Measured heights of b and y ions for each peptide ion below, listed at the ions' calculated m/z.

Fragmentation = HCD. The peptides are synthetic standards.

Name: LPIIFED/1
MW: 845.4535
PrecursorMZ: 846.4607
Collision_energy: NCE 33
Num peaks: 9
211.1441 68 b2
263.0874 6 y2
324.2282 100 b3
410.1558 5 y3
437.3122 29 b4
523.2399 4 y4
584.3807 8 b5
713.4232 6 b6
733.3767 7 y6

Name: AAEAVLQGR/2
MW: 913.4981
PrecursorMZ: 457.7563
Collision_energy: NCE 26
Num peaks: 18
143.0815 43 b2
175.1190 9 y1
232.1404 22 y2
237.1452 3 y4++
272.1241 37 b3
286.6794 4 y5++
322.1979 1 y6++
343.1612 36 b4
360.1990 38 y3
386.7192 8 y7++
422.2378 4 y8++
442.2296 19 b5
473.2831 100 y4
555.3137 6 b6
572.3515 62 y5
643.3886 76 y6
772.4312 50 y7
843.4683 4 y8

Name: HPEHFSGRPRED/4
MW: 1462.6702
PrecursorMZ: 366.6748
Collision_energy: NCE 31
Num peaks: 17
134.0448 2 y1
235.1190 24 b2
251.1139 12 b4++
258.6243 2 y4++
349.1703 2 b9+++
364.1616 26 b3
365.1855 6 y6++
367.5126 20 y9+++
408.7016 73 y7++
410.5268 1 y10+++
442.8777 29 y11+++
482.2358 100 y8++
501.2205 12 b4
516.2413 24 y4
550.7653 54 y9++
615.2865 45 y10++
816.3959 3 y7

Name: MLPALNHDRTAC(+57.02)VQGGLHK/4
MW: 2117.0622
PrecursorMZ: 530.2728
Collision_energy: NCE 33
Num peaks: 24
147.1128 14 y1
245.1318 21 b2
256.1530 2 y5++
284.1717 15 y2
454.2773 2 y4
493.5809 3 y13+++
493.9113 2 b13+++
511.2987 25 y5
531.5952 4 y14+++
592.9689 17 y16+++
613.8248 5 y11++
625.3198 100 y17+++
639.3573 8 y6
640.3487 3 b6
663.0145 1 y18+++
671.3383 8 y12++
690.8292 4 b12++
738.4257 5 y7
739.8677 22 y13++
740.3634 13 b13++
796.8892 24 y14++
853.4312 22 y15++
888.9498 16 y16++
898.4564 2 y8

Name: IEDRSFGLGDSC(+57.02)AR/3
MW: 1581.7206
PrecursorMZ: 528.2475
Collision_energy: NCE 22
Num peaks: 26
243.1339 18 b2
246.1561 5 y2
247.1130 7 y4++
304.6265 5 y5++
333.1372 16 y6++
374.6848 2 b6++
389.6793 14 y7++
403.1956 11 b7++
406.1867 9 y3
418.1900 7 y8++
459.7376 20 b8++
488.2484 11 b9++
493.2188 32 y4
545.7618 16 b10++
589.2778 5 b11++
608.2457 27 y5
613.2908 5 y11++
665.2672 100 y6
670.8042 68 y12++
735.3255 64 y13++
748.3624 9 b6
778.3512 5 y7
805.3839 48 b7
835.3727 7 y8
918.4680 16 b8
975.4894 2 b9

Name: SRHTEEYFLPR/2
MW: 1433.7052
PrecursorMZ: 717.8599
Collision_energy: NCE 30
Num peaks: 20
175.1190 26 y1
244.1404 43 b2
272.1717 30 y2
385.2558 8 y3
452.2014 23 b7++
525.7356 16 b8++
532.3242 8 y4
582.2776 5 b9++
596.2933 31 y9++
611.2896 28 b5
674.3439 15 y10++
695.3875 46 y5
740.3322 31 b6
824.4301 29 y6
903.3955 13 b7
953.4727 17 y7
1050.4640 35 b8
1054.5204 38 y8
1163.5480 72 b9
1191.5793 100 y9

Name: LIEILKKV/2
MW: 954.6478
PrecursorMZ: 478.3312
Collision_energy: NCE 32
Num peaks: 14
118.0863 5 y1
227.1754 48 b2
246.1812 28 y2
300.7258 1 y5++
356.2180 40 b3
365.2471 8 y6++
374.2762 31 y3
421.7891 20 y7++
469.3021 11 b4
487.3603 24 y4
600.4443 26 y5
729.4869 100 y6
838.5760 2 b7
842.5710 17 y7

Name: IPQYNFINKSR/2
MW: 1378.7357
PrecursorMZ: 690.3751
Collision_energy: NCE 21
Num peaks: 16
175.1190 2 y1
211.1441 4 b2
262.1510 3 y2
339.2027 3 b3
502.2660 4 b4
504.2889 3 y4
521.2775 1 y8++
585.3067 21 y9++
616.3090 4 b5
617.3729 3 y5
633.8331 100 y10++
764.4413 3 y6
876.4614 1 b7
878.4843 6 y7
1041.5476 7 y8
1169.6062 8 y9

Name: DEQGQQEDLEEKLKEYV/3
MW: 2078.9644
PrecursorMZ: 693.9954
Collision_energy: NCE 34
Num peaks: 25
118.0863 26 y1
245.0768 100 b2
281.1496 50 y2
373.1354 30 b3
390.2367 5 y6++
410.1922 5 y3
430.1569 10 b4
454.7580 7 y7++
519.2793 6 y8++
538.2871 31 y4
558.2155 4 b5
575.8214 13 y9++
633.3348 14 y10++
651.3712 14 y5
686.2740 3 b6
697.8561 13 y11++
761.8854 14 y12++
779.4662 14 y6
825.9147 3 y13++
854.4254 20 y14++
908.5088 13 y7
1037.5514 10 y8
1150.6354 6 y9
1265.6624 6 y10
1394.7050 2 y11